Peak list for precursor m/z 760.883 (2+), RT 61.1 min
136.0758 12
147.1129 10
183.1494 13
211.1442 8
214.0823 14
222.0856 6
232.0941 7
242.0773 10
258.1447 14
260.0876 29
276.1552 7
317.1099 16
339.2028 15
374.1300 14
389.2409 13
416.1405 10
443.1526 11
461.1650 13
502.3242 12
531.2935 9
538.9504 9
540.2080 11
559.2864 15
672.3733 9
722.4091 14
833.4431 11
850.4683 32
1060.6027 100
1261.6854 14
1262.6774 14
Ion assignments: 147.1129 [y(1)], 276.1552 [y(2)], 389.2409 [y(3)], 502.3242 [y(4)], 722.4091 [y(6)], 850.4683 [y(7)], 1060.6027 [y(9)], 1261.6854 [y(12)], 260.0876 [b(2)], 317.1099 [b(3)], 374.1300 [b(4)], 461.1650 [b(5)], 258.1447 [y(2)-H2O], 833.4431 [y(7)-NH3], 242.0773 [b(2)-H2O], 443.1526 [b(5)-H2O], 540.2080 [b(6)-H2O], 232.0941 [a(2)], 183.1494 [int. PI-CO], 211.1442 [int. PI], 339.2028 [int. PIQ], 559.2864 [int. PIQGY], 672.3733 [int. PIQGYI], 136.0758 [imm Y]
Proposed peptide: [Carbamidomethyl]-SDGGSPIQGYIIEK [likely]
Neutral mass: 1519.751 Da

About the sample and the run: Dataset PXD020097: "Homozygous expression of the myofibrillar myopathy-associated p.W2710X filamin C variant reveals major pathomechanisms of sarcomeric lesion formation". The sample analysed here came from Mus musculus. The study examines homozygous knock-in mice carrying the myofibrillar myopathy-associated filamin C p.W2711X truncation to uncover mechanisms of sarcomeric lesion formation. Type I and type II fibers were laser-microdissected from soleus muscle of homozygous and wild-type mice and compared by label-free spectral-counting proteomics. Sample details: material: soleus muscle fiber sarcoplasm, laser-microdissected; extract: tryptic digest. Peptides were generated by digestion with trypsin. What were the spectra measured on? Q Exactive.